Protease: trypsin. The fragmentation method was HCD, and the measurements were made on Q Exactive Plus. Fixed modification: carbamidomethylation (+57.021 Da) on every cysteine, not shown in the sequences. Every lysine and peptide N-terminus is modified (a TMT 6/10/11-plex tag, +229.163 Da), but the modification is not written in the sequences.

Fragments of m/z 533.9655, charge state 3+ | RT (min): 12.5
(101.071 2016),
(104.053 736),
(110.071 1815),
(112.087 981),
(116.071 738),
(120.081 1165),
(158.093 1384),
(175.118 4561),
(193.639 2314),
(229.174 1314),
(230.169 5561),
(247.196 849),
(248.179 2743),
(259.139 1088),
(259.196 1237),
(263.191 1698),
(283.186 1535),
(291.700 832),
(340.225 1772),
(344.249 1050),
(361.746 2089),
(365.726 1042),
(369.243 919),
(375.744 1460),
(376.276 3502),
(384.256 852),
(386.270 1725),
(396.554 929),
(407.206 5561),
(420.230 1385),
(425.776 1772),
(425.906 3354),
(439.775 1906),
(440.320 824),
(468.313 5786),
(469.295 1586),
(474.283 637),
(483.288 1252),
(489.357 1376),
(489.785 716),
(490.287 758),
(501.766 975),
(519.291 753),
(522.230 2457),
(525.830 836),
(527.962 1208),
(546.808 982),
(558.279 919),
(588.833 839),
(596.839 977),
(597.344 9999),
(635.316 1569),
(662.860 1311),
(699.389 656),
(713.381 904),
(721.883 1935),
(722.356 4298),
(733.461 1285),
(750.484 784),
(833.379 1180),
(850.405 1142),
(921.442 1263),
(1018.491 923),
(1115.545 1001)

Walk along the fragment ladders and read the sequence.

Since the precursor at m/z 533.9655 has charge 3+, its neutral mass is 1598.875 Da.

y series read C-terminus first; origin at water plus a proton (19.018):
y1 175.118: +156.100 = R
y3 407.206: +232.088 = a gap that fits M + T (order open)
y4 522.230: +115.024 = D
y5 635.316: +113.086 = L/I
y6 722.356: +87.040 = S
y7 850.405: +128.049 = Q
y8 921.442: +71.037 = A
y9 1018.491: +97.049 = P
y10 1115.545: +97.054 = P
Beyond the last y ion, up to the whole peptide (MH+): 484.34 = a gap that fits R + V, after taking off the terminal +229.16 (order open)

b ladder, starting at 1.007 for a proton, read from the N-terminus:
b1 386.270: +385.263 = R with the terminal +229.16
b 750.484: +364.214 = an open gap

Joining the ladders at b 386.270 and y 1115.545: 99.07 = V

Sequence with mass gaps: RVPPAQSLD<232.088>R. Any L could be I.

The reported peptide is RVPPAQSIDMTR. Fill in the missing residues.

232.088 = MT (calculated 232.088)
Total: 1598.877 Da calculated, 1598.875 Da from the precursor.

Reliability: very high, 99%
Annotation: 101.071 imm. Q; 104.053 imm. M; 112.087 imm. R-NH3; 158.093 y_1-NH3; 175.118 y_1; 193.639 b_1(2+); 230.169 cleaved tag; 259.139 y_2-NH3; 283.186 b_3-NH3(2+); 291.700 b_3(2+); 340.225 b_4(2+); 375.744 b_5(2+); 386.270 b_1; 407.206 y_3; 439.775 b_6(2+); 468.313 b_2-NH3; 474.283 b_7-H2O(2+); 483.288 b_7(2+); 522.230 y_4; 527.962 precursor-H2O(3+); 558.279 y_10(2+); 588.833 b_9-NH3(2+); 597.344 b_9(2+); 635.316 y_5; 662.860 b_10(2+); 713.381 b_11(2+); 722.356 y_6; 733.461 b_5-NH3; 750.484 b_5; 833.379 y_7-NH3; 850.405 y_7; 921.442 y_8; 1018.491 y_9; 1115.545 y_10